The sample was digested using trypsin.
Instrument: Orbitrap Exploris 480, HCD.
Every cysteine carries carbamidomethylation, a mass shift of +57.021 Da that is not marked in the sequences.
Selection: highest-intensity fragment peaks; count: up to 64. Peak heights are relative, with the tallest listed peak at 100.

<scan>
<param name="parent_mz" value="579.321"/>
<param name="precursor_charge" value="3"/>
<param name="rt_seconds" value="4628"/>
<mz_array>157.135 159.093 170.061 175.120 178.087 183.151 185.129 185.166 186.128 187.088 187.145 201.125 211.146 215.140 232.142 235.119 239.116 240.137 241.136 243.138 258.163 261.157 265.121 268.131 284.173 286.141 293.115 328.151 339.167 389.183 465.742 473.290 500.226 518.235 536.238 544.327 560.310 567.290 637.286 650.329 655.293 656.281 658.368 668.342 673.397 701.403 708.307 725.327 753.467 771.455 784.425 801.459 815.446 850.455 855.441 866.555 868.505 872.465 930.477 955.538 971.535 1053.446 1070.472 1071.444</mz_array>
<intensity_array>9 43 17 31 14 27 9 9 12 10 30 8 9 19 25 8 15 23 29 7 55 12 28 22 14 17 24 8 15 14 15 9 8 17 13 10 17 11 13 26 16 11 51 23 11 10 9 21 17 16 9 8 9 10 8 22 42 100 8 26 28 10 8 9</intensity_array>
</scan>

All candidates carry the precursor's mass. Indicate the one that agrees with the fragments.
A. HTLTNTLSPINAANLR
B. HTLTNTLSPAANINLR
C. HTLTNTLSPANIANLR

A, namely HTLTNTLSPINAANLR.

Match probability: 99%
Fragment matches: y1 175.120 | b2 239.116 | y4 473.290 | y5 544.327 | b5 567.290 | b6-H2O 650.329 | y6 658.368 | b6 668.342 | y7 771.455 | b8-H2O 850.455 | y8 868.505 | y9 955.538